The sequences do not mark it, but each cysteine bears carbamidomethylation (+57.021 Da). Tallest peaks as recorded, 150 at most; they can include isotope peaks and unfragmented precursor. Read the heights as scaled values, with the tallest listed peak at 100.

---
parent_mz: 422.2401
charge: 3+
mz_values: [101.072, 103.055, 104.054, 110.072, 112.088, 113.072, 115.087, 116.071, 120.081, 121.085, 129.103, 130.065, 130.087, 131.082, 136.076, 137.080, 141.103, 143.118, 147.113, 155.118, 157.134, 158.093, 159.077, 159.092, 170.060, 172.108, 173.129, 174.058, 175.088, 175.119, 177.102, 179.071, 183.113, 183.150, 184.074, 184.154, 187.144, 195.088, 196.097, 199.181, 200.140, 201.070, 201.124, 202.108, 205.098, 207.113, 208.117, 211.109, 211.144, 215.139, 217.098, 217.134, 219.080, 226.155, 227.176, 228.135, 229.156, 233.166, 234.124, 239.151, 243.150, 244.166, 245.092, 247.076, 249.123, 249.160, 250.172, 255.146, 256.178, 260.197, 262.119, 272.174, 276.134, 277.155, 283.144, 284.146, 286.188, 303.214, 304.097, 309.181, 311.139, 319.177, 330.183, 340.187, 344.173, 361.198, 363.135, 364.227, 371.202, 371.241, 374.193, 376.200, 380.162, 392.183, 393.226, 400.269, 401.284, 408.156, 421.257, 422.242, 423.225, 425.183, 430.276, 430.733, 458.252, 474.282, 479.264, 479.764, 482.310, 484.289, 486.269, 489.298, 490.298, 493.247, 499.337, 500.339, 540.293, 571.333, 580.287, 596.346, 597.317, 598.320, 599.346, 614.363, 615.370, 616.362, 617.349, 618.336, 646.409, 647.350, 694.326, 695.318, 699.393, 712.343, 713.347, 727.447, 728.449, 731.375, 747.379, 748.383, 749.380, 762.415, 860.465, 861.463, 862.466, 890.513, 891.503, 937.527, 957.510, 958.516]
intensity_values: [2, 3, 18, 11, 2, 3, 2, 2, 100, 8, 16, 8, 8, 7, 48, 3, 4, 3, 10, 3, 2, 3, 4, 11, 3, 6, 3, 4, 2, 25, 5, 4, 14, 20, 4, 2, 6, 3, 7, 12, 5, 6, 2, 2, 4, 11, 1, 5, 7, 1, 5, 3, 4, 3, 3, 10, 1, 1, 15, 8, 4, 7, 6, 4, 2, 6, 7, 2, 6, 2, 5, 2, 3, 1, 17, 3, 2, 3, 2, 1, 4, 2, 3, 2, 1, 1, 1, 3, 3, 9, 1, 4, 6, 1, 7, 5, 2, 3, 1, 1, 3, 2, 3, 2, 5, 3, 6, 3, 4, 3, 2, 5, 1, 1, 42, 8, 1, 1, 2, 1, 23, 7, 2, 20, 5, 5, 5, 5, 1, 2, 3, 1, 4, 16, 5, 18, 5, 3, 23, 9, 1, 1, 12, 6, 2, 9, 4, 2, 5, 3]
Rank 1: LNFYLDVRPK
Assignment confidence: 99%
Calculated mass: 1263.6976 Da; Matched intensity: 38%; Bond coverage: 8 of 9; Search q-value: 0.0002; From protein: Holocytochrome c-type synthase (NCU08138, Q7S3Z2); Residues: 290-299; Organism: Neurospora crassa; Precursor neutral mass: 1263.698 Da
Ion assignments: [(147.113, "y1 +K"), (244.166, "y2 +P"), (400.269, "y3 +R"), (499.337, "y4 +V"), (250.172, "y4++"), (614.363, "y5 +D"), (727.447, "y6 +L"), (364.227, "y6++"), (890.513, "y7 +Y"), (228.135, "b2 +LN"), (129.103, "y1-H2O"), (130.087, "y1-NH3"), (226.155, "y2-H2O"), (482.310, "y4-NH3"), (211.109, "b2-NH3"), (200.140, "a2"), (422.242, "p+++"), (371.202, "int(DVR)"), (392.183, "int(YLD)"), (425.183, "int(NFY)"), (484.289, "int(LDVR)"), (112.088, "Imm-R-NH3"), (120.081, "Imm-F"), (136.076, "Imm-Y"), (121.085, "Imm-F M+1"), (137.080, "Imm-Y M+1"), (500.339, "y4 M+1"), (615.370, "y5 M+1"), (728.449, "y6 M+1")]

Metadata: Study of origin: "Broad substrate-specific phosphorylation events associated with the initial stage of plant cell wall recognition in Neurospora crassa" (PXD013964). The sample material stems from Neurospora crassa. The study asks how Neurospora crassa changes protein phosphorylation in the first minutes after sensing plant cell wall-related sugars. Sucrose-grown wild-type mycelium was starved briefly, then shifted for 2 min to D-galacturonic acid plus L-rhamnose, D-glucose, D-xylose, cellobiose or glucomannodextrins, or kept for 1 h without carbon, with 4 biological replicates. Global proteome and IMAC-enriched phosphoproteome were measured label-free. Sample details: strain: FGSC 2489; genotype: wild type; medium: Vogel's salts, pre-grown on 2% sucrose; treatment: cellobiose; dose: 0.5%; time: 2 minute. Protein digestion was performed with trypsin. Instrument = Q Exactive.